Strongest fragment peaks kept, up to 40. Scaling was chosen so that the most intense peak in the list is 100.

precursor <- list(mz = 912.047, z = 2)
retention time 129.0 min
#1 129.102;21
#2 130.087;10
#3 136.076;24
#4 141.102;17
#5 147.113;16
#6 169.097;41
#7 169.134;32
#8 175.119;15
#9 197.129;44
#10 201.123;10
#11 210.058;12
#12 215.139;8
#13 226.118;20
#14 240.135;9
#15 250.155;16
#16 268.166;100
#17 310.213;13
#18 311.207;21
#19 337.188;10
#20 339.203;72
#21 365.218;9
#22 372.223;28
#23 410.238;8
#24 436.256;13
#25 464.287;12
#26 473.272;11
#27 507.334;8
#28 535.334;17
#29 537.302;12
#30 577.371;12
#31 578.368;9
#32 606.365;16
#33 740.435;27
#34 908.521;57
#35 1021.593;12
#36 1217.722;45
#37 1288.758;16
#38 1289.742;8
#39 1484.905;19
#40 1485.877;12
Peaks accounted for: y(1) at 147.11; y(3) at 372.22; y(4) at 473.27; y(7) at 740.44; y(9) at 908.52; y(10) at 1021.59; y(12) at 1217.72; y(13) at 1288.76; y(15) at 1484.91; b(2) at 169.10; b(3) at 268.17; b(4) at 339.20; b(5) at 436.26; b(6) at 535.33; b(7) at 606.37; y(1)-H2O at 129.10; y(1)-NH3 at 130.09; b(3)-H2O at 250.16; a(2) at 141.10; a(4) at 311.21; a(7) at 578.37; internal PV-CO at 169.13; internal PV at 197.13; internal VT at 201.12; internal PQ at 226.12; internal APA at 240.14; internal PVI at 310.21; internal PAPA at 337.19; internal PVAP at 365.22; internal PVAPV at 464.29; internal PAPAVT at 537.30; internal PVAPVI at 577.37
Match: APVAPVAPVIPAPAVTPQK, probability 99%
Chemical formula: C86H143N21O22 | Bonds covered: 12 of 18 | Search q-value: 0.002 | Precursor neutral mass: 1822.079 Da | Order taken from the database: A1-P2, P8-V9, P11-A12, P13-V15, P17-Q18

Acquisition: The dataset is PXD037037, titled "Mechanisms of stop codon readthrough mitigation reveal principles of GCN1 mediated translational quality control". The study's record names Caenorhabditis elegans and Homo sapiens. The protease here was trypsin. Fragmentation: HCD; instrument: Q Exactive HF.